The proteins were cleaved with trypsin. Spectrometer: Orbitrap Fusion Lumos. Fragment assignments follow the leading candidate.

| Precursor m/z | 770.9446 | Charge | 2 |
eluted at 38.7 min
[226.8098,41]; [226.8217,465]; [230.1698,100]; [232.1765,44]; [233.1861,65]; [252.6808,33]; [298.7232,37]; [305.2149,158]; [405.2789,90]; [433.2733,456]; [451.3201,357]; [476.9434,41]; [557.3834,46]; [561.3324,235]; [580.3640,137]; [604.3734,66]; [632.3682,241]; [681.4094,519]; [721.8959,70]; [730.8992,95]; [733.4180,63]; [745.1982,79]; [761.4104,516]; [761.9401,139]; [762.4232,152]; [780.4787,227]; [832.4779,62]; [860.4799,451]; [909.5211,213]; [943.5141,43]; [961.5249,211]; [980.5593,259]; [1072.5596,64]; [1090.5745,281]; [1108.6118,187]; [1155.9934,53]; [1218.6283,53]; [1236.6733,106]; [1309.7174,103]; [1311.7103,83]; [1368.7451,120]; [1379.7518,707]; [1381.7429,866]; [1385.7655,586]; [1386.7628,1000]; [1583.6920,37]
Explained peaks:
451.3201,y1 +K(tmtpro)
580.3640,y2 +E
681.4094,y3 +T
780.4787,y4 +V
909.5211,y5 +E
980.5593,y6 +A
1108.6118,y7 +Q
433.2733,b1 +(tmtpro)-Q
561.3324,b2 +Q
632.3682,b3 +A
761.4104,b4 +E
860.4799,b5 +V
961.5249,b6 +T
1090.5745,b7 +E
943.5141,b6-H2O
1072.5596,b7-H2O
405.2789,a1
604.3734,a3
733.4180,a4
761.9401,prec-H2O^2+
305.2149,cleaved tag
Call: (tmtpro)-QQAEVTEK(tmtpro)
Match probability: 0.99
Modifications: a TMTpro tag on the N-terminus and a TMTpro tag on K8 | Elemental formula: C54[13C]14H115N13[15N]4O22 | Error: -0.5 ppm | Bonds covered: 7 of 7 | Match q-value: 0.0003